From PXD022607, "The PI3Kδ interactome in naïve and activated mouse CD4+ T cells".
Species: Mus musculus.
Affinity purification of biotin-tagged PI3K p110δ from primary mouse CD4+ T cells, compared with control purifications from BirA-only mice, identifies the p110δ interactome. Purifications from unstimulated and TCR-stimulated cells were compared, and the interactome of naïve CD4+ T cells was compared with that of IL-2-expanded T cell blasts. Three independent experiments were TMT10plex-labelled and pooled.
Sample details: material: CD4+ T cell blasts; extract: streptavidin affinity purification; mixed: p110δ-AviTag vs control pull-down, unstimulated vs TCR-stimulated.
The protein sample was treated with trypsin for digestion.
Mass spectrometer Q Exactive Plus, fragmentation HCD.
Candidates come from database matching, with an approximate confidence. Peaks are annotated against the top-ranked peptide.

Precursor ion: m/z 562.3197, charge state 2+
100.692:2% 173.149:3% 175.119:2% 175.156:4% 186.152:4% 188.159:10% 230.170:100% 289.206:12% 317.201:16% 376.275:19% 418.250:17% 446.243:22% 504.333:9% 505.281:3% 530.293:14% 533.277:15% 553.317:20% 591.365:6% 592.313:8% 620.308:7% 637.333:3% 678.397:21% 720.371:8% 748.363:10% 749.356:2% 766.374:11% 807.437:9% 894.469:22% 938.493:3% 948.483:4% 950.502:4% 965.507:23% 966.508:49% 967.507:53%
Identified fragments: 376.275 y1+, 504.333 y3+, 591.365 y4+, 807.437 y6+, 317.201 b1+, 533.277 b3+, 620.308 b4+, 748.363 b6+, 289.206 a1+, 505.281 a3+, 592.313 a4+, 720.371 a6+, 553.317 precursor-H2O++, 230.170 whole tag
Call: (tmt)-SDTSAGK(tmt) (85%)
Theoretical neutral mass: 1122.6286 Da
Error: -3.4 ppm
Cleavages seen: 4 of 6
Protein match: Zinc finger, imprinted 1 (Zim1, Q8C393)
Protein positions: 129-135
Species: Mus musculus
Observed mass: 1122.625 Da
Order not fixed by the main ion series: D2-T3, A5-G6